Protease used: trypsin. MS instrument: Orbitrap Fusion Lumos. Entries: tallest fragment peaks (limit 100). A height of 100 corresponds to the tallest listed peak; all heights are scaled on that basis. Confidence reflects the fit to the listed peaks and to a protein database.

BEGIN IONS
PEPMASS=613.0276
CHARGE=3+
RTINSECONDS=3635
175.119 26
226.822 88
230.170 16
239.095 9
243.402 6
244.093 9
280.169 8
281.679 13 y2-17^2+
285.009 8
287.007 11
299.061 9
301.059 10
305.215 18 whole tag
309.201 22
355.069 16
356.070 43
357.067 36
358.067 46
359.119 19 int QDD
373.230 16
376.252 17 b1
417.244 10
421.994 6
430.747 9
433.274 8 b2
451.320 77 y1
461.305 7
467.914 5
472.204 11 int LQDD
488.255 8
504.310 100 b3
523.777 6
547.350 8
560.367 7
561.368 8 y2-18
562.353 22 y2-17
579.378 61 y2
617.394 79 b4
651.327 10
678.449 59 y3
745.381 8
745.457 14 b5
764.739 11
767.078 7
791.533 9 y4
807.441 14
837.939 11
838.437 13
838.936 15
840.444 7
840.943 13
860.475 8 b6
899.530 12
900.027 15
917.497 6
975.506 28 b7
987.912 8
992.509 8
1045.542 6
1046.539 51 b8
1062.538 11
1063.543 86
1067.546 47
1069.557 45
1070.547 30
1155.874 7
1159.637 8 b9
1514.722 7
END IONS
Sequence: [TMTpro]-AGALQDDAIVQK[TMTpro]
Match confidence: 99%
Molecular formula: C68[13C]14H139N17[15N]4O25; Error: +0.4 ppm; Explained intensity: 42%; Order not fixed by the main ion series: none